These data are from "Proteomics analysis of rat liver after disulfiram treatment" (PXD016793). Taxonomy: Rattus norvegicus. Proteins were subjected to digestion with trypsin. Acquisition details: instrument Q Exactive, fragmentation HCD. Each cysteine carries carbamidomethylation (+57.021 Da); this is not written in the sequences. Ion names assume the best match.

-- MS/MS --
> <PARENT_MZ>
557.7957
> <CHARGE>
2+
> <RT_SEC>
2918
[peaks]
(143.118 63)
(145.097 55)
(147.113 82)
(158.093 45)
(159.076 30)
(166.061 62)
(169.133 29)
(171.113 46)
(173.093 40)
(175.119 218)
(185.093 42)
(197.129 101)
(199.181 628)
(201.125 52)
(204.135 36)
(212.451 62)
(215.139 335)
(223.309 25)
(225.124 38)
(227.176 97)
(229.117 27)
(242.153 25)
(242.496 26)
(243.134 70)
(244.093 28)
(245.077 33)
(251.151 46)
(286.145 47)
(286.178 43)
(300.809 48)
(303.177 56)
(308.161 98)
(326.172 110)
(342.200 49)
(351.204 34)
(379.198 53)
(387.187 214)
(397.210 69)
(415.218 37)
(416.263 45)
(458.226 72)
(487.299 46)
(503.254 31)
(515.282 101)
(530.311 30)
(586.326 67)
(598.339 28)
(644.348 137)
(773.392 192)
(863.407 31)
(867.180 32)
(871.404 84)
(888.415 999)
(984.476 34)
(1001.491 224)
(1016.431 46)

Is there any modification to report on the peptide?
Nope.

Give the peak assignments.
- 175.119: y1
- 303.177: y2
- 416.263: y3
- 530.311: y4
- 644.348: y5
- 773.392: y6
- 888.415: y7
- 1001.491: y8
- 227.176: b2
- 342.200: b3
- 158.093: y1-NH3
- 871.404: y7-NH3
- 984.476: y8-NH3
- 199.181: a2
- 201.125: internal ID-CO
- 229.117: internal ID
- 244.093: internal EN
- 245.077: internal DE

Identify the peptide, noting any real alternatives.
IIDENNLQR, probability 99%

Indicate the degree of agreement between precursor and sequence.
Calculated m/z: 557.7962; error: -0.9 ppm.

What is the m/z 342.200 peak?
At m/z 342.200 the ion is b3, which denotes the first 3 residues (IID), charge 1+.

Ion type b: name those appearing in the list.
b2 and b3.

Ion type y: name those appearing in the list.
y1, y2, y3, y4, y5, y6, y7 and y8.